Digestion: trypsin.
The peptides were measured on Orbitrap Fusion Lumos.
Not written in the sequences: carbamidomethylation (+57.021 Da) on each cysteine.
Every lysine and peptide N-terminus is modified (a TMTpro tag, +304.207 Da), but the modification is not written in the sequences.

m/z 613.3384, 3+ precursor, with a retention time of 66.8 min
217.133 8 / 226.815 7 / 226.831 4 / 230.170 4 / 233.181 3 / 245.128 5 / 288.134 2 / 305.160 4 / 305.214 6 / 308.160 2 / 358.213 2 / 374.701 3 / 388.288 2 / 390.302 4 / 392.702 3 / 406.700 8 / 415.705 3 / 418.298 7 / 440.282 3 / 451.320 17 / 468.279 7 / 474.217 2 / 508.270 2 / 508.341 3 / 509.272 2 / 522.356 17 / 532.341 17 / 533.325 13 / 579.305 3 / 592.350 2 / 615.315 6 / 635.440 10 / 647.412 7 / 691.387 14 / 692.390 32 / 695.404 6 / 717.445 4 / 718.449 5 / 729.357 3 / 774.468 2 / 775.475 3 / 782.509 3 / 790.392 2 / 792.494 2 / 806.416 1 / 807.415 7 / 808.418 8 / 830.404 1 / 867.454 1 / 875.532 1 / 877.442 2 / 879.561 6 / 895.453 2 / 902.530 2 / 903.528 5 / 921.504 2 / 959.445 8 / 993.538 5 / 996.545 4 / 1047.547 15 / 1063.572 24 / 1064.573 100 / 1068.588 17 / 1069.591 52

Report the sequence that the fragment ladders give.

For precursor m/z 613.3384 and charge 3+: neutral mass 1836.993 Da.

y ladder from the C-terminus, baseline water + proton = 19.018:
y1 451.320: +432.302 = K(+304.21)
y2 522.356: +71.036 = A
y3 635.440: +113.084 = L/I
y4 782.509: +147.069 = F
y5 879.561: +97.052 = P
From: last y ion; to: whole peptide (MH+); difference: 958.44 = residues not identified by this step

b-ion series, N-terminus onward, starting at 1.007 (a proton):
b1 468.279: +467.272 = Y with the terminal +304.21
b2 615.315: +147.036 = M(+15.99)
b3 729.357: +114.042 = N
b4 830.404: +101.047 = T
b5 959.445: +129.041 = E

Peptide: YM[Oxidation]NTEPFLAK | calculated mass: 1836.994 Da. These steps cannot tell L from I.

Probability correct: 99%
Fragment assignments: 305.214 whole tag, 440.282 y5^2, 451.320 y1, 468.279 b1, 522.356 y2, 615.315 b2, 635.440 y3, 729.357 b3, 782.509 y4, 830.404 b4, 879.561 y5, 895.453 b5-64, 959.445 b5
Another precursor seems to contribute: IDLAGQFR/2 at m/z 612.36, with 533.325 b2, 691.387 y6, 717.445 b4, 774.468 b5, 806.416 y7, 902.530 b6